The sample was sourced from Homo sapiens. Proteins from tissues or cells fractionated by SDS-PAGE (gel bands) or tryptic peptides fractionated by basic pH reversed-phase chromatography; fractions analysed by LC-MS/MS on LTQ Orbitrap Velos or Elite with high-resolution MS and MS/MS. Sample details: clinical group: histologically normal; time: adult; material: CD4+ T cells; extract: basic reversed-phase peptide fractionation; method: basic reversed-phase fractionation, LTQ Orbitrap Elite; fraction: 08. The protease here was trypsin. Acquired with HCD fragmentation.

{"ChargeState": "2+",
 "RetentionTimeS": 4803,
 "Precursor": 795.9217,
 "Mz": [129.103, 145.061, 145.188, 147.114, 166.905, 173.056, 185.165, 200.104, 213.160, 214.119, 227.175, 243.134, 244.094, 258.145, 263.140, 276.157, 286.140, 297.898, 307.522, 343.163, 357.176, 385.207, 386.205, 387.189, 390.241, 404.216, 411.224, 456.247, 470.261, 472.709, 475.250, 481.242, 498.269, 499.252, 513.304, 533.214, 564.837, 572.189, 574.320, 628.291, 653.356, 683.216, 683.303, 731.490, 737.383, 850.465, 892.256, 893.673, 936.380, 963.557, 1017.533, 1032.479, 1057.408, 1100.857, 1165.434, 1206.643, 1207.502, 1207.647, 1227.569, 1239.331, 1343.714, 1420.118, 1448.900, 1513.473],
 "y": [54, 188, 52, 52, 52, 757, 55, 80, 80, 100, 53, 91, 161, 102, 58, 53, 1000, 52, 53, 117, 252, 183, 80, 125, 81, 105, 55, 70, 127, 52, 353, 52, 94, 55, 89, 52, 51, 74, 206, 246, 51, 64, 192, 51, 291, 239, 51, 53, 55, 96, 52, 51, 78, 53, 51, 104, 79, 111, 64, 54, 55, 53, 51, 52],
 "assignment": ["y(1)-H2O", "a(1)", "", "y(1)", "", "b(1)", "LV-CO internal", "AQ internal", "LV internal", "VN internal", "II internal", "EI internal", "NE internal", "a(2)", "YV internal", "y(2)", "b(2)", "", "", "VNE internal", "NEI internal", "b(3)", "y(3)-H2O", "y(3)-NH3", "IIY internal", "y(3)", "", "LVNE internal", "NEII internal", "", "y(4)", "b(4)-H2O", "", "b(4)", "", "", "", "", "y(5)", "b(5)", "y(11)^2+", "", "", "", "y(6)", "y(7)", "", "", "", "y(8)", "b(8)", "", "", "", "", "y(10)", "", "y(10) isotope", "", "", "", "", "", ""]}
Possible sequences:
- [+43.0058]-ELVNEIIYVAQEK 0.99
Formula: C71H115N17O24
Precursor error: -0.8 ppm
Matched intensity: 77%
Bond coverage: 12 of 12
Protein match: Very large A-kinase anchor protein (CRYBG3, Q68DQ2)
Organism: Homo sapiens